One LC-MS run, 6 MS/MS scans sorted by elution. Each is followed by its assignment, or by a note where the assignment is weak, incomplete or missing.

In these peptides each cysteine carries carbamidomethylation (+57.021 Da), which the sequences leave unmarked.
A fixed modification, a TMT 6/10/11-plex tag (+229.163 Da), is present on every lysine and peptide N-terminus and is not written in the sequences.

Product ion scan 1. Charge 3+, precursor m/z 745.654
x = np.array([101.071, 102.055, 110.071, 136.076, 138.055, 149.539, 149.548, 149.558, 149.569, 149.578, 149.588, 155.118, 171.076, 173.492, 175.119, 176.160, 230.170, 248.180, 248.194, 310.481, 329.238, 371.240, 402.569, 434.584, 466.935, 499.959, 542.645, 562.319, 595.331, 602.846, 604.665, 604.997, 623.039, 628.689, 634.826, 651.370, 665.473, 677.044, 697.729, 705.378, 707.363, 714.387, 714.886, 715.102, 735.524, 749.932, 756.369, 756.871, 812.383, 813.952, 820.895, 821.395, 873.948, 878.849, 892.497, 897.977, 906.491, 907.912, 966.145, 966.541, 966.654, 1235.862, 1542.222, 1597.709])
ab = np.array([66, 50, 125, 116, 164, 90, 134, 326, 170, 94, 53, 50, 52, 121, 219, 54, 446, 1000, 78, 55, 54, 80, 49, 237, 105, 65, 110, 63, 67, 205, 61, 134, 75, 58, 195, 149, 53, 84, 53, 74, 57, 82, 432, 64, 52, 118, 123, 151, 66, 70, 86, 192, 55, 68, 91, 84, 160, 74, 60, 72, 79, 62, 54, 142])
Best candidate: no peptide assigned

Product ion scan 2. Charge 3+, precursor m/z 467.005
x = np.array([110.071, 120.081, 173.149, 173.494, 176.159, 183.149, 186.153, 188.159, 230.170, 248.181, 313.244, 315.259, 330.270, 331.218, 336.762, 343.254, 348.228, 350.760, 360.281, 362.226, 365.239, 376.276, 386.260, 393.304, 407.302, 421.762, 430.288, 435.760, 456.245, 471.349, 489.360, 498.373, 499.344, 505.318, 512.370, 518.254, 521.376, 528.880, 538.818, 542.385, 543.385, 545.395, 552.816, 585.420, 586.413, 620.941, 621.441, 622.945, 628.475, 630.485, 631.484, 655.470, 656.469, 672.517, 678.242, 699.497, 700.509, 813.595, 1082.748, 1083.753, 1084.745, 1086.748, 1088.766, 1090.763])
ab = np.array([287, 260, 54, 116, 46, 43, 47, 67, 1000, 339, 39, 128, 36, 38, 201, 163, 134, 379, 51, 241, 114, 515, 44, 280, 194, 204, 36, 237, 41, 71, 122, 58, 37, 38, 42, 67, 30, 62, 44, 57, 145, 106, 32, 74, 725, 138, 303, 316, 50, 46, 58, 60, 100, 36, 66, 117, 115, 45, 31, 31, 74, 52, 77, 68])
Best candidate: not identified

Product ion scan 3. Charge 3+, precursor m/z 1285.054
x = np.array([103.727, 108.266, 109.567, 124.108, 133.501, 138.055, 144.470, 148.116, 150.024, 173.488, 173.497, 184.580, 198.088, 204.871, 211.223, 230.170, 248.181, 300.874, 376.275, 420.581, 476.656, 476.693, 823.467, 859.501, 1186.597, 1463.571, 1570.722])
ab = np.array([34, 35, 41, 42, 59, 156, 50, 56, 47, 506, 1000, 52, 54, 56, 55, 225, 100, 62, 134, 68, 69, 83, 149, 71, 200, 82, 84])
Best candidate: unknown

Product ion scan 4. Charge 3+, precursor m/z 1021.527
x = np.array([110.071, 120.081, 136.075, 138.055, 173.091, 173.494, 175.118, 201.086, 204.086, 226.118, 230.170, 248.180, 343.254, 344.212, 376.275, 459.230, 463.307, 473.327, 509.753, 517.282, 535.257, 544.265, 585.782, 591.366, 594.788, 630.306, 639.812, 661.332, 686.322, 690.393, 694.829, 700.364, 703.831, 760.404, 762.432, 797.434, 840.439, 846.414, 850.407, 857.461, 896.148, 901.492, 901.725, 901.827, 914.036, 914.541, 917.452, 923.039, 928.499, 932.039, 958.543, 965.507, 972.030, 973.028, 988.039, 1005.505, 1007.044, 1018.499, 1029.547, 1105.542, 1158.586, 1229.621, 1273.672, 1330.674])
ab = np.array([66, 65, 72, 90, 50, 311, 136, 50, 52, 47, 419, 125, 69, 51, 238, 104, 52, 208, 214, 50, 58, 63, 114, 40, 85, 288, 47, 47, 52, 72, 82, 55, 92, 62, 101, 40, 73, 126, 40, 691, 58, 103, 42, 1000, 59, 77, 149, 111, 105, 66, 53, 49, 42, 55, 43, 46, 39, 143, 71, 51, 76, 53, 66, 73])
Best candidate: unknown

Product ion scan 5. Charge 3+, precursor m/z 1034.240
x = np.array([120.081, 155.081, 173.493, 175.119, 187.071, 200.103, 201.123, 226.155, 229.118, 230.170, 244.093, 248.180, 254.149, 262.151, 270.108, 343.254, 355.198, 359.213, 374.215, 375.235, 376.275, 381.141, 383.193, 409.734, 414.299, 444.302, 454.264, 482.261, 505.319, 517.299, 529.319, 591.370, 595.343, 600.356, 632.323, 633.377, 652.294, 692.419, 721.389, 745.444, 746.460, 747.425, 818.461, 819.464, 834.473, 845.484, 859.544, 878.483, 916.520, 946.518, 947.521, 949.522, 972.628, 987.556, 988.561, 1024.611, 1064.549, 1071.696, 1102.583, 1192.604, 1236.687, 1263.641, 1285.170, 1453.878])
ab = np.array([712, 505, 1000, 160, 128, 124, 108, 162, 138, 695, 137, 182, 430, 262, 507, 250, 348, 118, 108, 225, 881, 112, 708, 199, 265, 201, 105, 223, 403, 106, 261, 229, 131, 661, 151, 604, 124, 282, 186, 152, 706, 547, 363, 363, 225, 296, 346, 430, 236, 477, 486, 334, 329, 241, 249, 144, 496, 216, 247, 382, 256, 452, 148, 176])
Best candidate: unknown
Seems to contain ions of: ITFTGEADQAPGVEPGDIVLLLQEK, charge 3, m/z 1033.57; its peaks: y1+ 376.275, b2+ 444.302, y2+ 505.319, b3+ 591.370, y3+ 633.377, b4+ 692.419, y4+ 746.460, y5+ 859.544, b6+ 878.483, b7+ 949.522, y6+ 972.628, b8+ 1064.549, y7+ 1071.696, b9+ 1192.604, b10+ 1263.641, y11+ 1453.878

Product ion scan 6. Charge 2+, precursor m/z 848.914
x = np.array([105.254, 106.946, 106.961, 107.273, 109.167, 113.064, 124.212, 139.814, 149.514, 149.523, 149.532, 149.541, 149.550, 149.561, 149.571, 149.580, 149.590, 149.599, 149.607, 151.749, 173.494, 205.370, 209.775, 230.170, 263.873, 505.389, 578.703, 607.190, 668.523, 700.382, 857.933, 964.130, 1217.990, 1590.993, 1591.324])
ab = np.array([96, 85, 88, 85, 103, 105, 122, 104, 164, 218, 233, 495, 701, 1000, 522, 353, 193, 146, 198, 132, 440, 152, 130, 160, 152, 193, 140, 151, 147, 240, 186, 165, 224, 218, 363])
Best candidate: unknown

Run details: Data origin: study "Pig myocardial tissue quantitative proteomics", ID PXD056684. The sample analysed here came from Sus scrofa domesticus. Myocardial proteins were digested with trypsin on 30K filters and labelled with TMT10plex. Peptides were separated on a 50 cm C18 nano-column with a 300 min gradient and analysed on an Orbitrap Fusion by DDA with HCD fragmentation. Sample details: strain: Large White; material: myocardial tissue. The digest was prepared with trypsin. Instrument and fragmentation method: Orbitrap Fusion, HCD.